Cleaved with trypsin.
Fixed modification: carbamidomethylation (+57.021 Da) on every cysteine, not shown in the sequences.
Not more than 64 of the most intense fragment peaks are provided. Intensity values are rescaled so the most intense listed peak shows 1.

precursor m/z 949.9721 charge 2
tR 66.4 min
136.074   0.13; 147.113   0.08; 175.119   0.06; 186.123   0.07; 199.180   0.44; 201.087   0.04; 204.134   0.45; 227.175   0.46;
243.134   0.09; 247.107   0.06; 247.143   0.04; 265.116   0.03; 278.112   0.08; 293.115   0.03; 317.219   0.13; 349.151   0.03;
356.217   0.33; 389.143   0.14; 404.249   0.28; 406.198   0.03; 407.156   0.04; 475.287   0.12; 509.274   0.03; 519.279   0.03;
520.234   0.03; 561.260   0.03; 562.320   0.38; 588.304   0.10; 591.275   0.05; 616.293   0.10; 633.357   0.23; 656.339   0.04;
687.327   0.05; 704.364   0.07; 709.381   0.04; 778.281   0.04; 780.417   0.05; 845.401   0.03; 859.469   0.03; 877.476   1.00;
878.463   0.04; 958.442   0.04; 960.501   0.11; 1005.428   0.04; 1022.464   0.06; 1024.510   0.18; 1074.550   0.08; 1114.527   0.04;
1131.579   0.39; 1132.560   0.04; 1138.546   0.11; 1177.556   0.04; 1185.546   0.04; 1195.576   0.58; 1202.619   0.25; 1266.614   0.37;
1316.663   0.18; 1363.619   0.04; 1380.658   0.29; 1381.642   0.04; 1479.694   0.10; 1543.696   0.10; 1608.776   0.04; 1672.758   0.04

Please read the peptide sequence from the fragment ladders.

A neutral mass of 1897.930 Da follows from the precursor at m/z 949.9721 with charge 2+.

y ladder as read from the C-terminus, with water plus a proton (19.018) as the base:
y1 147.113: +128.095 = K
y2 204.134: +57.021 = G
y3 317.219: +113.085 = L/I
y4 404.249: +87.030 = S
y5 475.287: +71.038 = A
y6 562.320: +87.033 = S
y7 633.357: +71.037 = A
y8 780.417: +147.060 = F
y9 877.476: +97.059 = P
y10 1024.510: +147.034 = M(+15.99)
y11 1138.546: +114.036 = N
y12 1195.576: +57.030 = G
y13 1266.614: +71.038 = A
y14 1380.658: +114.044 = N
y16 1672.758: +292.100 = a gap consistent with E + Y
The last y ion falls 226.18 short of MH+, which corresponds to possibly L/I + L/I

Reading the b ions from the N-terminus, with a proton (1.007) as the start:
b2 227.175: +226.168 = possibly L/I + L/I
b3 356.217: +129.042 = E
b4 519.279: +163.062 = Y
b6 704.364: +185.085 = a gap consistent with A + N, or G + Q
b(n) 1022.464: +318.100 = an unresolved gap

Together the steps give [gap 226.168]EYNAGNM[Oxidation]PFASASLGK, with each open stretch written as its mass. I and L are not distinguished.

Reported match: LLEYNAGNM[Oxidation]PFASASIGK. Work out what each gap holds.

LL accounts for the 226.168 gap (calc. 226.168).
Total: 1897.924 Da calculated, 1897.930 Da from the precursor.

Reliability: 99%
Explained peaks: Y immonium at 136.074, y1 at 147.113, y2-H2O at 186.123, a2 at 199.180, y2 at 204.134, b2 at 227.175, int LE at 243.134, int EY-CO at 265.116, int YN at 278.112, int EY at 293.115, y3 at 317.219, int YNA at 349.151, b3 at 356.217, int EYN-H2O at 389.143, y4 at 404.249, int LEY at 406.198, int EYN at 407.156, y5 at 475.287, b4 at 519.279, y6 at 562.320, b5-NH3 at 616.293, y7 at 633.357, b6-NH3 at 687.327, b6 at 704.364, y8 at 780.417, y9-H2O at 859.469, y9 at 877.476, b9-NH3 at 1005.428, b9 at 1022.464, y10 at 1024.510, y11-CH4SO at 1074.550, y12-CH4SO at 1131.579, y11 at 1138.546, y12-H2O at 1177.556, y12 at 1195.576, y13-CH4SO at 1202.619, y13 at 1266.614, y14-CH4SO at 1316.663, y14-NH3 at 1363.619, y14 at 1380.658, y16 at 1672.758